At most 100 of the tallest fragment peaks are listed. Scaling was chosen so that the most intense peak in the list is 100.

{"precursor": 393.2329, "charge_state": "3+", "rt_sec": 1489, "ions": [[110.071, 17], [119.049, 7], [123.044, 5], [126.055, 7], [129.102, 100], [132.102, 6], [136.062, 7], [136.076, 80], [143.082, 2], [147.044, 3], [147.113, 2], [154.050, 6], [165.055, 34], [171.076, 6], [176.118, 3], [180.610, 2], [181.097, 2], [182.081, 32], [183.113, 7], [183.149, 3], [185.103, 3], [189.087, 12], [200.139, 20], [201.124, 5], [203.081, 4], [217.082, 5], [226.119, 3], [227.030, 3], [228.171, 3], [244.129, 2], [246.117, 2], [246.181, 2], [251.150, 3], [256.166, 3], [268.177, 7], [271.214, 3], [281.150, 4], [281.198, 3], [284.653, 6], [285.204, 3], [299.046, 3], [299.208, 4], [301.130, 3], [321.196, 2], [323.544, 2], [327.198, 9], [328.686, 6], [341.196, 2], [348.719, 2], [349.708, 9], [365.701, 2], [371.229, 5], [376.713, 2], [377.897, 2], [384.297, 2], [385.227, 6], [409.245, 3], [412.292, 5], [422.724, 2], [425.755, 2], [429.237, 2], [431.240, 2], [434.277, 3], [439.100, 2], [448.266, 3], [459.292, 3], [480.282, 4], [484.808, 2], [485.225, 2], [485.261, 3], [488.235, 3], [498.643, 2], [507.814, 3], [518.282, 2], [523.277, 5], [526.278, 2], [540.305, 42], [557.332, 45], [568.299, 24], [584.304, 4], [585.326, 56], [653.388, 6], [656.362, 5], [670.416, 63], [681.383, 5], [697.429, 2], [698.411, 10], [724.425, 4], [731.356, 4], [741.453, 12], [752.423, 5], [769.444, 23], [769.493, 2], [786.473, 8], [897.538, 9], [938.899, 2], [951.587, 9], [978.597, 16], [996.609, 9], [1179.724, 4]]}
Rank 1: KRYHIAKVY (confidence 0.99)
Bond coverage: 7 of 8; Species: Homo sapiens; Measured neutral mass: 1176.677 Da; Residues whose order the peaks leave open: K1-R2
Matched peaks: imm. H 110.07 | imm. Y 136.08 | y1 182.08 | b2-NH3 268.18 | y2 281.15 | b4-NH3++ 284.65 | b2 285.20 | AKV internal 299.21 | b5-NH3++ 341.20 | b5++ 349.71 | b6-NH3++ 376.71 | b6++ 385.23 | y3 409.25 | IAKV internal 412.29 | b3-NH3 431.24 | b3 448.27 | y4 480.28 | a4 557.33 | b4-NH3 568.30 | b4 585.33 | a5 670.42 | b5-NH3 681.38 | b5 698.41 | a6 741.45 | b6-NH3 752.42 | b6 769.44 | b7 897.54 | b8-H2O 978.60 | b8 996.61

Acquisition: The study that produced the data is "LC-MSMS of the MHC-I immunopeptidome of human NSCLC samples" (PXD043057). Source organism: Homo sapiens. Conditions of this sample: material: lung tumor tissue; clinical group: non-small cell lung carcinoma; extract: MHC class I immunoprecipitation (W6/32), eluted peptides. The peptides were measured without protease digestion. Instrument = orbitrap.